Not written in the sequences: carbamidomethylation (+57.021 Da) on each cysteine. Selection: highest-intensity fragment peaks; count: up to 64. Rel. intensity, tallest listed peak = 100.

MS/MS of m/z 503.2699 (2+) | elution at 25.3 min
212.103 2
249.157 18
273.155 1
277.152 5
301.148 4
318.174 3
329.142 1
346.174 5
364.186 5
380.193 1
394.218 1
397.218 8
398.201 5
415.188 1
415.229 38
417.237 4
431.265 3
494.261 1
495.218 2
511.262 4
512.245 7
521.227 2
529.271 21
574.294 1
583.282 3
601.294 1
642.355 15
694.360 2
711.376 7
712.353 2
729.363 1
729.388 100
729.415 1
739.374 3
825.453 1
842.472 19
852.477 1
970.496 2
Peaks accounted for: [(318.174, "y3 +NGK"), (415.229, "y4 +P"), (529.271, "y5 +N"), (642.355, "y6 +L"), (729.388, "y7 +S"), (842.472, "y8 +L"), (277.152, "b2 +YL"), (364.186, "b3 +S"), (301.148, "y3-17"), (397.218, "y4-18"), (398.201, "y4-17"), (512.245, "y5-17"), (711.376, "y7-18"), (712.353, "y7-17"), (346.174, "b3-18"), (249.157, "a2"), (494.261, "precursor-18(2+)"), (212.103, "internal NP")]
Call: YLSLNPNGK
Assignment confidence: confident, 99%
Modified residues: none | Calculated monoisotopic mass: 1004.5291 Da | Precursor mass error: -3.8 ppm | Share of listed intensity explained: 88% | Backbone bonds with an ion: 6 of 8 | Source protein: Glutathione S-transferase (CCNA_01376, A0A0H3C976) | Protein positions: 62-70 | Neutral mass: 1004.525 Da

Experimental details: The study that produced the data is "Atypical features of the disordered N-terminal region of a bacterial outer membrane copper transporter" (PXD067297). The analysed material came from Caulobacter vibrioides NA1000. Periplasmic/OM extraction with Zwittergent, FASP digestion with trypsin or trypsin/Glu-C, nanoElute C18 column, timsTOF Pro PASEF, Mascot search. The sample: strain: NA1000; medium: PYE. The protein sample was treated with trypsin for digestion. Measurements were performed with timsTOF Pro as the instrument.